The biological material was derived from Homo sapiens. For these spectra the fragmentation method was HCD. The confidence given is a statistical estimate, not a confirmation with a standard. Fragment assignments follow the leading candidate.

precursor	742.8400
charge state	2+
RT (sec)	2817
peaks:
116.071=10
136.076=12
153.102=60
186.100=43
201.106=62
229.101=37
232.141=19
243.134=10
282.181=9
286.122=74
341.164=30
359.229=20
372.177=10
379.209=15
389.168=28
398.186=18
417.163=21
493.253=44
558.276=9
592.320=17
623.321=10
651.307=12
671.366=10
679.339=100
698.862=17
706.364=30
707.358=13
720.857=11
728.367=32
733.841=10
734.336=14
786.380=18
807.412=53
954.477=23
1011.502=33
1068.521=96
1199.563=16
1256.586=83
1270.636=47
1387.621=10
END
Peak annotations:
m/z 232.14: y2
m/z 379.21: y3
m/z 493.25: y4
m/z 592.32: y5
m/z 706.36: y6
m/z 807.41: y7
m/z 954.48: y8
m/z 1011.50: y9
m/z 1068.52: y10
m/z 1199.56: y11
m/z 1256.59: y12
m/z 1387.62: y13
m/z 229.10: b2
m/z 286.12: b3
m/z 417.16: b4
m/z 201.11: a2
m/z 389.17: a4
m/z 733.84: precursor-H2O++
m/z 734.34: precursor-NH3++
Match: PMGMGGFTNVNFGR
How sure: very high, 99%
Formula: C64H97N19O18S2
Calculated mass: 1483.6700 Da
Bond coverage: 12 of 13
Protein match: DnaJ homolog subfamily B member 1 (DNAJB1, P25685)
Residues: 135-148
Neutral mass: 1483.665 Da
Stretches of unproven order: G13-R14